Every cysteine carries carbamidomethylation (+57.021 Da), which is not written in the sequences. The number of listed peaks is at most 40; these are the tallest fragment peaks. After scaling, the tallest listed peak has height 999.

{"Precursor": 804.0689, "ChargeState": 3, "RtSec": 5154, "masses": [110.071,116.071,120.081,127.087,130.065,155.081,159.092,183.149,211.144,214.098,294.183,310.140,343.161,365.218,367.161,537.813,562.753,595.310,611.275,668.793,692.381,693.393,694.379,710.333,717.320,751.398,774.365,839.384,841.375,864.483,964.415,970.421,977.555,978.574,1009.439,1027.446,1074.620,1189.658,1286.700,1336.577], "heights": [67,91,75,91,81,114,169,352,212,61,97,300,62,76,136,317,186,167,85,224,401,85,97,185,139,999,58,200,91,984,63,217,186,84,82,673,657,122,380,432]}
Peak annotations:
mz,ion
294.183,y2 +FK
365.218,y3 +A
595.310,y5 +TE
694.379,y6 +V
751.398,y7 +G
864.483,y8 +L
1074.620,y10 +PI
537.813,y10^2
1189.658,y11 +D
1286.700,y12 +P
692.381,y13^2 +P
611.275,b4
839.384,b6 +VE
970.421,b7 +M
1027.446,b8 +G
562.753,b9^2 +P
1336.577,b11 +PD
668.793,b11^2
717.320,b12^2 +P
1009.439,b8-18
127.087,internal GP-28
155.081,internal GP
183.149,internal PI-28
211.144,internal PI
310.140,internal PPD
367.161,internal GPPD
110.071,H immonium
120.081,F immonium
159.092,W immonium
Potential peptides:
1) WWTHVEMGPPDPILGVTEAFK [99%]
Modified residues: none
Calculated monoisotopic mass: 2409.1827 Da
Mass error: +0.9 ppm
Explained intensity: 88%
Cleavages seen: 14 of 20
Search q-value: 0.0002
Source protein: Aspartate aminotransferase, mitochondrial (Got2, P05202)
Specificity: one end was not made by the enzyme
Order taken from the database: W1-H4, V5-E6, T17-E18, F20-K21

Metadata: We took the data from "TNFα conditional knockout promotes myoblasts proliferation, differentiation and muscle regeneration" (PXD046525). Taxon: Mus musculus. Sample details: material: primary myoblasts; genotype: floxed control (Tnf flox); time: 2 days differentiation; extract: cytoplasmic protein fraction. Digestion enzyme: trypsin. Mass spectrometer: Orbitrap Exploris 480. Fragmentation method: HCD.